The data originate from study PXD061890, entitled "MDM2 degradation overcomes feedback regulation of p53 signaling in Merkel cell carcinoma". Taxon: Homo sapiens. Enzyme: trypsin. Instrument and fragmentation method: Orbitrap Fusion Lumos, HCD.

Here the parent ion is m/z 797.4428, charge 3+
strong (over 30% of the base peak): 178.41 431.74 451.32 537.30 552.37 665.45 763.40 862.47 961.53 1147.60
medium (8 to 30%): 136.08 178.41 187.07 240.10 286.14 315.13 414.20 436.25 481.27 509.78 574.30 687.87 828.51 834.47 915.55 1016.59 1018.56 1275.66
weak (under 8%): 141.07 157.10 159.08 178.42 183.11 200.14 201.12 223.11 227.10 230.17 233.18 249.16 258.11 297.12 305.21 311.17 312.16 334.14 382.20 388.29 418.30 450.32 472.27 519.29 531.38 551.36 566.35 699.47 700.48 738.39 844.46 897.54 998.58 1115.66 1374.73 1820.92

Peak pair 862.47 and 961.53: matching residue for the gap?
The spacing comes out at 99.06. That corresponds to valine (V), residue mass 99.07.

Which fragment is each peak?
451.32 -> y1, 552.37 -> y2, 665.45 -> y3, 828.51 -> y4, 915.55 -> y5, 1016.59 -> y6, 1115.66 -> y7, 436.25 -> b1, 537.30 -> b2, 763.40 -> b4, 862.47 -> b5, 961.53 -> b6, 1018.56 -> b7, 1147.60 -> b8, 1275.66 -> b9, 1374.73 -> b10, 897.54 -> y5-H2O, 998.58 -> y6-H2O, 519.29 -> b2-H2O, 844.46 -> b5-H2O, 834.47 -> a5, 157.10 -> internal VG, 159.08 -> internal GE-CO, 183.11 -> internal VT-H2O, 187.07 -> internal GE, 201.12 -> internal VT, 227.10 -> internal PE, 240.10 -> internal EQ-H2O, 258.11 -> internal EQ, 286.14 -> internal VGE, 297.12 -> internal GEQ-H2O, 315.13 -> internal GEQ, 414.20 -> internal VGEQ, 136.08 -> imm. Y, 305.21 -> tag ion

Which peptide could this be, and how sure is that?
(+304.21)-MTPEVVGEQVTSYLTK(+304.21) (prob. 99%)

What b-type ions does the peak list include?
b1, b2, b4, b5, b6, b7, b8, b9 and b10.

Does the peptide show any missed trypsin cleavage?
The peptide contains none.

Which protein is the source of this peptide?
Cytosolic non-specific dipeptidase (CNDP2, Q96KP4), residues 348 to 363.